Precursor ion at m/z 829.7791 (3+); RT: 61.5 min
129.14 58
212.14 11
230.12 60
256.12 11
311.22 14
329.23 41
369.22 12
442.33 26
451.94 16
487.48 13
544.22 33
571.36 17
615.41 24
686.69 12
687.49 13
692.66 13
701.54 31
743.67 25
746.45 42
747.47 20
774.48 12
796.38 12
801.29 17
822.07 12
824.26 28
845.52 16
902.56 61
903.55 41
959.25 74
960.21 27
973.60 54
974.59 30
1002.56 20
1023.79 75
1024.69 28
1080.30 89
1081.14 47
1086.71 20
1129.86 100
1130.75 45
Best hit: TKVIESTQDLGNDLAGVMALQRK
Est. probability: 99%
Calculated mass: 2486.3163 Da | Mass error: -0.3 ppm | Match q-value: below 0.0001 | Taxon: Mus musculus
Annotation: 129.14 -> y1-H2O, 212.14 -> b2-H2O, 230.12 -> b2, 311.22 -> b3-H2O, 329.23 -> b3, 442.33 -> b4, 451.94 -> y8^2+, 487.48 -> y9^2+, 544.22 -> y4 or y10^2+, 571.36 -> b5, 615.41 -> y5, 701.54 -> b13^2+, 743.67 -> y14^2+, 746.45 -> y6, 747.47 -> y6 isotope, 796.38 -> y22^3+, 801.29 -> y15^2+, 822.07 -> b16^2+, 845.52 -> y7, 902.56 -> y8, 903.55 -> y8 isotope, 959.25 -> y18^2+, 973.60 -> y9, 974.59 -> y9 isotope, 1002.56 -> b9, 1023.79 -> y19^2+, 1080.30 -> y20^2+, 1086.71 -> y10, 1129.86 -> y21^2+

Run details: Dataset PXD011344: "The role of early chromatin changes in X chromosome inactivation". The biological source of the sample is Mus musculus. Conditions of this sample: strain: TX1072 female embryonic stem cell line or derived clone; material: embryonic stem cell nuclear extract; extract: anti-FLAG immunoprecipitation, on-bead digest. Digestion was done with trypsin. Mass spectrometer Orbitrap Fusion, fragmentation HCD. Fragment masses are of low resolution, good to about 0.5 m/z.